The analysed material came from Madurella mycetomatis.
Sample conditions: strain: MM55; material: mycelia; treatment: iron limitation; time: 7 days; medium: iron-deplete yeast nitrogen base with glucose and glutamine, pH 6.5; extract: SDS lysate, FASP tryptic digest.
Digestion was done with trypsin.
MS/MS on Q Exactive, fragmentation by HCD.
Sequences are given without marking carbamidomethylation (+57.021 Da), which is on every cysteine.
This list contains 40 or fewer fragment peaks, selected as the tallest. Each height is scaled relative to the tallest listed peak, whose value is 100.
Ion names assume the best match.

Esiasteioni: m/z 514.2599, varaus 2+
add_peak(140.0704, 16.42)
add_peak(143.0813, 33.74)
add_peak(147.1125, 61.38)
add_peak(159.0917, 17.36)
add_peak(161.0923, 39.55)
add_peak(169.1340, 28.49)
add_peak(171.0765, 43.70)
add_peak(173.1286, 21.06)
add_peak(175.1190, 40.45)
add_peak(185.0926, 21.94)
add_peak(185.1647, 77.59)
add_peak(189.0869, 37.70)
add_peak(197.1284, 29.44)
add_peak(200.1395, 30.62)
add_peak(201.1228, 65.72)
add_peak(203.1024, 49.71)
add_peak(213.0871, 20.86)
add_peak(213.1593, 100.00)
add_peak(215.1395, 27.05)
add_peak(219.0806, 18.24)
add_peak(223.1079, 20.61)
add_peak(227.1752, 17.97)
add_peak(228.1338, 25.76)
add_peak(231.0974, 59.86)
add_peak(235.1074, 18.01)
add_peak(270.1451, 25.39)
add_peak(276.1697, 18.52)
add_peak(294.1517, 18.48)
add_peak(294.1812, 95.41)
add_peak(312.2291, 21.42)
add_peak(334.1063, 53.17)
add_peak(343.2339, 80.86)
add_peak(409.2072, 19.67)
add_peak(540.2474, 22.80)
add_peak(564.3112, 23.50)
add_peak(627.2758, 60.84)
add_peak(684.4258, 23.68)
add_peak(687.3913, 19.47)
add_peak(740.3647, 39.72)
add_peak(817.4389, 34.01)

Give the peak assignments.
| m/z | ion |
|---|---|
| 147.1125 | y1 +K |
| 294.1812 | y2 +F |
| 409.2072 | y3 +D |
| 540.2474 | y4 +M |
| 627.2758 | y5 +S |
| 740.3647 | y6 +L |
| 189.0869 | b2 +ST |
| 276.1697 | y2-H2O |
| 171.0765 | b2-H2O |
| 270.1451 | b3-H2O |
| 161.0923 | a2 |
| 334.1063 | int. SMD |

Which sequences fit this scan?
STVLSMDFK
Reliability: 99%

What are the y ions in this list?
y1, y2, y3, y4, y5 and y6.